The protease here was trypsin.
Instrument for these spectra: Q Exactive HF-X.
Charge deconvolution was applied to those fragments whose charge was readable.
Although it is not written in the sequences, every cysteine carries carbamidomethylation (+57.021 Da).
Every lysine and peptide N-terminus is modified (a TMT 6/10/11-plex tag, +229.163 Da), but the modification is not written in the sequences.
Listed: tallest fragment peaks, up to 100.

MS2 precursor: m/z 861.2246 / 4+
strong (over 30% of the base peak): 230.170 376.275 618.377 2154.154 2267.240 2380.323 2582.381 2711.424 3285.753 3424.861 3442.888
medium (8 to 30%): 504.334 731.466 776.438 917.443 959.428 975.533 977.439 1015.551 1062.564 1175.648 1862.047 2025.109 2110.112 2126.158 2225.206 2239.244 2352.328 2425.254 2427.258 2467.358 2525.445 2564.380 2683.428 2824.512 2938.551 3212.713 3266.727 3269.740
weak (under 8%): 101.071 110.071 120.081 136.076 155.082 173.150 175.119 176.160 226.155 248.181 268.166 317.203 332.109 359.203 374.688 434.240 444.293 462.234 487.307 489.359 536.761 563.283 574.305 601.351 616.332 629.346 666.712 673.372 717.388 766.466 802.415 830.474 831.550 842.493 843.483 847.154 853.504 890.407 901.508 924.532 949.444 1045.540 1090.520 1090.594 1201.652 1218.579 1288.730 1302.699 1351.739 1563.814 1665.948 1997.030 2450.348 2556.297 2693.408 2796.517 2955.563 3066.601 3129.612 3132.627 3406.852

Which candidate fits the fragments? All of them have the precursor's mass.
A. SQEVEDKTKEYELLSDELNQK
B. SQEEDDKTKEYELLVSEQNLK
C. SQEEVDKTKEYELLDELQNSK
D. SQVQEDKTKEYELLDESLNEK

Select A (SQEVEDKTKEYELLSDELNQK).

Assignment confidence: secure, 99%
Marked peaks: 2582.381 -> b16; 2154.154 -> b12; 2267.240 -> b13; 2711.424 -> b17; 2380.323 -> b14; 230.170 -> tag ion; 376.275 -> y1; 618.377 -> y3; 504.334 -> y2; 1062.564 -> y7; 2938.551 -> b19; 917.443 -> b6; 731.466 -> y4; 1862.047 -> b10; 2126.158 -> a12; 2824.512 -> b18; 2683.428 -> a17; 2239.244 -> a13; 2467.358 -> b15; 2564.380 -> b16-H2O; 2525.445 -> y15; 975.533 -> y6; 1175.648 -> y8; 2025.109 -> b11; 2352.328 -> a14; 629.346 -> b7-NH3^2; 601.351 -> y3-NH3; 574.305 -> b3; 2450.348 -> b15-NH3; 487.307 -> y2-NH3; 2796.517 -> a18; 2693.408 -> b17-H2O; 3066.601 -> b20; 842.493 -> y15^3; 1288.730 -> y9; 136.076 -> imm. Y; 802.415 -> b5; 843.483 -> y5-NH3; 101.071 -> imm. Q; 673.372 -> b4; 332.109 -> SDE internal; 1045.540 -> y7-NH3; 317.203 -> b1; 1563.814 -> y11-NH3